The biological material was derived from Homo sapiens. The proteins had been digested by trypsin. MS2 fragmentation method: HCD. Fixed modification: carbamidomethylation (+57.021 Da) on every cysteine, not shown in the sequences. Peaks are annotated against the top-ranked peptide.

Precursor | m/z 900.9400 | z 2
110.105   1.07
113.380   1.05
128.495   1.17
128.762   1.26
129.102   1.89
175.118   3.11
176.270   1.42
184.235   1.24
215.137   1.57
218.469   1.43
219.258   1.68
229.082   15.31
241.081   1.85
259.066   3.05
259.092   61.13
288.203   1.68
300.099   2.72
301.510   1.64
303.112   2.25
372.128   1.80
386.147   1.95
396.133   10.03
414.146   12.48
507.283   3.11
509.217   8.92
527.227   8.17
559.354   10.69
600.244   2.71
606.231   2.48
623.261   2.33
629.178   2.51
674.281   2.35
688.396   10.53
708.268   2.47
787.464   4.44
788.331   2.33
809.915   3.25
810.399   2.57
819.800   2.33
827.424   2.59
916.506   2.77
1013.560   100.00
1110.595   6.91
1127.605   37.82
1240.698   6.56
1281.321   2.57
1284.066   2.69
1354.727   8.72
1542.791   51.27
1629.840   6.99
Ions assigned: y1 175.12, internal-TL 215.14, b2-H2O 241.08, b2 259.09, y2 288.20, internal-GMN 303.11, y9(2+) 507.28, y5 559.35, b6 674.28, y6 688.40, y7 787.46, b7 788.33, y8 916.51, y9 1013.56, y10 1127.61, y11 1240.70, y12 1354.73, y14 1542.79, y15 1629.84
Sequence: [Acetyl]-ESGMNLNPEVEGTLIR, 99%
Mods: acetylation on the N-terminus; Molecular formula: C75H125N21O28S; Matched intensity: 74%; Species: Homo sapiens; Neutral mass: 1799.865 Da; Residues the ladder does not order: G3-M4, G12-L14